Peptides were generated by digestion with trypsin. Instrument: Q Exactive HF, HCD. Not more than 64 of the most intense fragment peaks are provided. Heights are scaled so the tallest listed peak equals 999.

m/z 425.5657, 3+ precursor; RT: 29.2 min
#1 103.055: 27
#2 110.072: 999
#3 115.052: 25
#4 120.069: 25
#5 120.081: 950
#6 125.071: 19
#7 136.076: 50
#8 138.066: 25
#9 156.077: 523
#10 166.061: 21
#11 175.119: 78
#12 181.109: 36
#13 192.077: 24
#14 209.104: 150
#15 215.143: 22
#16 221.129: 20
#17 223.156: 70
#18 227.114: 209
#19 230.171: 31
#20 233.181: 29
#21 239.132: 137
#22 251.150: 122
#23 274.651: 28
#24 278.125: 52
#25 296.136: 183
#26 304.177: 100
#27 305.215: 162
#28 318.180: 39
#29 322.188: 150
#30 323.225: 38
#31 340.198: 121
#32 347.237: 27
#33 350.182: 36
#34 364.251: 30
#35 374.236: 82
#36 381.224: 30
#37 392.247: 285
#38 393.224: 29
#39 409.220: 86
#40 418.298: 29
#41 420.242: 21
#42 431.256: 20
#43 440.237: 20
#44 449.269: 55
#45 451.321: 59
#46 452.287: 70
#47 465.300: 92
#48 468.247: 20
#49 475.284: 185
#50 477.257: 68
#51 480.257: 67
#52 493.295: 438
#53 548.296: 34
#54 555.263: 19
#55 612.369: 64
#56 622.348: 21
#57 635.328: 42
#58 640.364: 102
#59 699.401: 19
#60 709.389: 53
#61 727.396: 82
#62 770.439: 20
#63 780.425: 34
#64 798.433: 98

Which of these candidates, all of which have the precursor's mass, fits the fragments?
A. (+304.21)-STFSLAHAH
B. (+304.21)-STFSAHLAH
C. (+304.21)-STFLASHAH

Candidate B.

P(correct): 99%
Fragment ions:
156.077 → y1
227.114 → y2
340.198 → y3
477.257 → y4
239.132 → y4^2+
548.296 → y5
274.651 → y5^2+
635.328 → y6
392.247 → b1
493.295 → b2
640.364 → b3
727.396 → b4
798.433 → b5
468.247 → b6^2+
138.066 → y1-18
209.104 → y2-18
322.188 → y3-18
475.284 → b2-18
622.348 → b3-18
709.389 → b4-18
780.425 → b5-18
364.251 → a1
465.300 → a2
612.369 → a3
699.401 → a4
770.439 → a5
223.156 → internal-HL-28
251.150 → internal-HL
278.125 → internal-SAH-18
296.136 → internal-SAH
393.224 → internal-AHLA
409.220 → internal-SAHL
110.072 → immonium H
120.081 → immonium F
305.215 → tag ion